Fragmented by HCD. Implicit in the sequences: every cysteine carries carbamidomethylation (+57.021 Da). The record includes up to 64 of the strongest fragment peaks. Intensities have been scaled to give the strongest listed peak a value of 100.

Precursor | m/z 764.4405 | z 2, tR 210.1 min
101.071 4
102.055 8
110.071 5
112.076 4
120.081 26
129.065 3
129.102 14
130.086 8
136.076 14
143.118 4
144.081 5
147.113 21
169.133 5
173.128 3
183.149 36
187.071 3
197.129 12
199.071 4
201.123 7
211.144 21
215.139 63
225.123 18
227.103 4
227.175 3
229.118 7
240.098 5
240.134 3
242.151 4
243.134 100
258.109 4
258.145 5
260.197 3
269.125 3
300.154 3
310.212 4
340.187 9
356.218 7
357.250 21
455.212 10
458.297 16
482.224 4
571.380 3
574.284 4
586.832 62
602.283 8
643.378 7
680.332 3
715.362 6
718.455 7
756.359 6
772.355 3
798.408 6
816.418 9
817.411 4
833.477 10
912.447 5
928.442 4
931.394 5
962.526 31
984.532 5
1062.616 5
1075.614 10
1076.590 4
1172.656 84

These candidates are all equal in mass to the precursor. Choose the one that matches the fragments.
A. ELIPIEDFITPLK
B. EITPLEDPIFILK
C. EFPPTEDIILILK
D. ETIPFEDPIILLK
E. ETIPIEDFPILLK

Candidate A: ELIPIEDFITPLK. b and y ions matched to peaks: 14 for A, 4 for B, 2 for C, 2 for D and 2 for E.

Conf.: near certain
Marked peaks: 102.055 [a1]; 120.081 [Imm-F]; 129.102 [y1-H2O]; 130.086 [y1-NH3]; 147.113 [y1]; 183.149 [int. IP-CO]; 211.144 [int. IP]; 215.139 [a2]; 225.123 [b2-H2O]; 227.175 [int. LI]; 243.134 [b2]; 260.197 [y2]; 340.187 [int. PIE]; 356.218 [b3]; 357.250 [y3]; 455.212 [int. PIED]; 458.297 [y4]; 571.380 [y5]; 586.832 [y10^2]; 602.283 [int. PIEDF]; 643.378 [y11^2]; 715.362 [int. PIEDFI]; 718.455 [y6]; 833.477 [y7]; 962.526 [y8]; 1075.614 [y9]; 1172.656 [y10]